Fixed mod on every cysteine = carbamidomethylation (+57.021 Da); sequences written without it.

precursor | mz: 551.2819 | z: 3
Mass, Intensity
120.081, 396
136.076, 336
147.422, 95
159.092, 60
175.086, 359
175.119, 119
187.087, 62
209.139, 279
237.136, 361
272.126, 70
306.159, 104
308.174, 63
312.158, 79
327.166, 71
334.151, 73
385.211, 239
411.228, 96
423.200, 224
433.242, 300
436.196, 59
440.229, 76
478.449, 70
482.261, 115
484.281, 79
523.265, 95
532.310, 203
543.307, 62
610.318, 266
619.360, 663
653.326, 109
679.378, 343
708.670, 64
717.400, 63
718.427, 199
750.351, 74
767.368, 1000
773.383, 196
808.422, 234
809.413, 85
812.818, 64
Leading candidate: DPVVAQYAEFVTQGK
Match confidence: 0.99
Lower-ranked matches: n/a
Mods: none
Formula: C75H114N18O24
Calculated mass: 1650.8253 Da
Mass error: -0.9 ppm
Share of listed intensity explained: 35%
Backbone bonds with an ion: 9 of 14
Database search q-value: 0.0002
Organism: Trichoplusia ni
Precursor neutral mass: 1650.824 Da
What each peak is: 120.081 imm(F), 136.076 imm(Y), 312.158 b3, 411.228 b4, 433.242 y4, 440.229 y8 2+, 482.261 b5, 532.310 y5, 610.318 b6, 679.378 y6, 773.383 b7, 808.422 y7

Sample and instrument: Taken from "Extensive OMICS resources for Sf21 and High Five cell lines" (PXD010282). Organisms in this study: Spodoptera frugiperda and Trichoplusia ni. Protein cleavage by trypsin. Where isotope peaks gave a fragment's charge, it was converted to its singly charged m/z.